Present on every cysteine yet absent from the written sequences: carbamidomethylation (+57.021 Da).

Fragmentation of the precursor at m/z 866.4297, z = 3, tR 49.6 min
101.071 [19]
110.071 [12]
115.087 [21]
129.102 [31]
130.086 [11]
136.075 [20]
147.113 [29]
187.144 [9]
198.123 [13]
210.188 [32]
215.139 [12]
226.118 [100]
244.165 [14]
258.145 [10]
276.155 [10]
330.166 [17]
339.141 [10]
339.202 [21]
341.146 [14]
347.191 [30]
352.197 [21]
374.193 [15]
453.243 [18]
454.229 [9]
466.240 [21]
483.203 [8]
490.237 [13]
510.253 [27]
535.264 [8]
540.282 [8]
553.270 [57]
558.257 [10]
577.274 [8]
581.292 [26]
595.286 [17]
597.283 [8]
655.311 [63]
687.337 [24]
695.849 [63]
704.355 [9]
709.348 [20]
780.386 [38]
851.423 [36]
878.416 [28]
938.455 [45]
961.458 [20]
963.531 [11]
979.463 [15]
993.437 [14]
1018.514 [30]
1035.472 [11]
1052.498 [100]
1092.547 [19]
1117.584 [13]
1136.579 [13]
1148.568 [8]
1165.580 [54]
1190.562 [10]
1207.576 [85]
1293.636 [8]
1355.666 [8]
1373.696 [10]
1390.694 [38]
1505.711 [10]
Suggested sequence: TIHNSPPMTLDPQLNSAAQAYAEK
Assignment confidence: confident
Close rivals: none close
Modifications: none | Formula: C112H177N31O38S | Precursor neutral mass: 2596.267 Da
Peak annotations: 101.071 immonium Q, 110.071 immonium H, 129.102 y1-H2O, 130.086 y1-NH3, 136.075 immonium Y, 147.113 y1, 187.144 a2, 198.123 internal-PQ-CO, 215.139 b2, 226.118 internal-PQ, 258.145 y2-H2O, 276.155 y2, 330.166 y3-NH3, 339.141 internal-HNS, 339.202 internal-PQL, 341.146 internal-DPQ, 347.191 y3, 352.197 b3, 374.193 b7(2+), 453.243 internal-PQLN, 454.229 internal-LDPQ, 466.240 b4, 490.237 b9(2+), 510.253 y4, 535.264 b5-H2O, 540.282 internal-PPMTL, 553.270 b5, 558.257 internal-PMTLD, 581.292 y5, 595.286 b11-H2O(2+), 655.311 internal-PPMTLD, 687.337 y13-NH3(2+), 695.849 y13(2+), 709.348 y6, 780.386 y7, 851.423 y8, 878.416 b8, 938.455 y9, 961.458 b9-H2O, 979.463 b9, 1035.472 y10-NH3, 1052.498 y10, 1092.547 b10, 1165.580 y11, 1207.576 b11, 1293.636 y12, 1390.694 y13, 1505.711 y14

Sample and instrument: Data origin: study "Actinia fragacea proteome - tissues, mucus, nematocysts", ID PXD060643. The sample material stems from Actinia fragacea. Sample conditions: extract: SDT buffer protein extract, trypsin digest. Digestion was done with trypsin. Spectra from Q Exactive HF.